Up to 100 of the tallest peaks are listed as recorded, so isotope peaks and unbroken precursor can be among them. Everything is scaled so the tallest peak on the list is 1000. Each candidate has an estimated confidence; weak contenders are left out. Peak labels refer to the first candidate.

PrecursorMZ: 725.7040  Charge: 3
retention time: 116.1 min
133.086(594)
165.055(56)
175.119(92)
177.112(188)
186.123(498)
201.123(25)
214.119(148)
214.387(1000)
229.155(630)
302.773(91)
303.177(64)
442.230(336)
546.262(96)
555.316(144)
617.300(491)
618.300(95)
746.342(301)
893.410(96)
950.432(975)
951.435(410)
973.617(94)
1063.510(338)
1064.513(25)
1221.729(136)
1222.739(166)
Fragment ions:
  175.119 y1 +R
  303.177 y2 +Q
  546.262 y4 +NE
  617.300 y5 +A
  746.342 y6 +E
  893.410 y7 +F
  950.432 y8 +G
  1063.510 y9 +L
  214.119 b2 +NV
  442.230 b4 +LD
  555.316 b5 +I
  186.123 a2
  201.123 int IS
  618.300 y5 isotope
  951.435 y8 isotope
  1064.513 y9 isotope
ID: NVLDIISEDILGFEANEQR [0.99]
PTMs: none
Formula: C94H151N25O34
Calculated mass: 2174.0855 Da
Precursor error: +2.1 ppm
Matched intensity: 58%
Cleavages seen: 11 of 18
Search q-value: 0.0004

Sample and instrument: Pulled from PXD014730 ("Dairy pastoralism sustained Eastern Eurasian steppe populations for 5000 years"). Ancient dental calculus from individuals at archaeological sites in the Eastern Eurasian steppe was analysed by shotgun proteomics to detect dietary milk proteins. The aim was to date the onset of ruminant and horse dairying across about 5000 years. Recorded for this sample: organism: Homo sapiens (ancient); material: dental calculus; extract: demineralized, SP3 protein extraction. Digestion was done with trypsin. Source instrument: Q Exactive.